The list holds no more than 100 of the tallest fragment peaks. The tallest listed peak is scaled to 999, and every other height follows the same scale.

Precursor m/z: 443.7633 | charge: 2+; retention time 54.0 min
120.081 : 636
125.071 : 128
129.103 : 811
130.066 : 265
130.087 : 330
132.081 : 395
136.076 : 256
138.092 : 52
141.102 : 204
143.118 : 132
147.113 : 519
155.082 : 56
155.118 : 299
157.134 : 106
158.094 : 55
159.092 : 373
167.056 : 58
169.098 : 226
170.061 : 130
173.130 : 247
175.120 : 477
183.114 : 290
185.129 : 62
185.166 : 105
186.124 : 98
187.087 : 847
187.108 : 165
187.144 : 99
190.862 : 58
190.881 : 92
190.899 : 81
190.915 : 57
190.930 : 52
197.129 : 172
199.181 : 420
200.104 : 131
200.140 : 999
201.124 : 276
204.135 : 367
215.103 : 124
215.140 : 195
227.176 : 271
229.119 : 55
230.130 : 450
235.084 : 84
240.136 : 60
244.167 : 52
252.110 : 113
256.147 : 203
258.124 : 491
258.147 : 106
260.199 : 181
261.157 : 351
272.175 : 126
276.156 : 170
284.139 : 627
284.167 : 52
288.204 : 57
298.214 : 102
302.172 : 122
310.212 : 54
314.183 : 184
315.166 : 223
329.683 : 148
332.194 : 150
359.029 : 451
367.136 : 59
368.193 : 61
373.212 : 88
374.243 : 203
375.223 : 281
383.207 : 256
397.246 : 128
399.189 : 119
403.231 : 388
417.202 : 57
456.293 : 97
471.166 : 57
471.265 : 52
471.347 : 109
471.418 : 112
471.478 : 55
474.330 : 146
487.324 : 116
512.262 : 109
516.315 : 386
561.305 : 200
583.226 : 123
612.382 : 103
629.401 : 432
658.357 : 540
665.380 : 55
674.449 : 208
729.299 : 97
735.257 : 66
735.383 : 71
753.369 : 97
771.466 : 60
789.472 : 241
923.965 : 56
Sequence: AWLLAQGK (near certain)
Mass error: +5.4 ppm | Intensity explained: 27% | Bond coverage: 6 of 7 | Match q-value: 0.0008 | Observed mass: 885.512 Da
Peak assignments: 147.11 y1 | 204.14 y2 | 332.19 y3 | 403.23 y4 | 516.32 y5 | 629.40 y6 | 258.12 b2 | 129.10 y1-H2O | 130.09 y1-NH3 | 186.12 y2-H2O | 187.11 y2-NH3 | 314.18 y3-H2O | 315.17 y3-NH3 | 665.38 b6-H2O | 230.13 a2 | 298.21 int LLA | 159.09 immonium W

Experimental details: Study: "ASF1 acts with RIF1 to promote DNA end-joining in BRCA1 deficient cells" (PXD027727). The sample derives from Homo sapiens. Proteins were subjected to digestion with trypsin. The mass spectrometer used was Q Exactive HF, with HCD as the fragmentation method.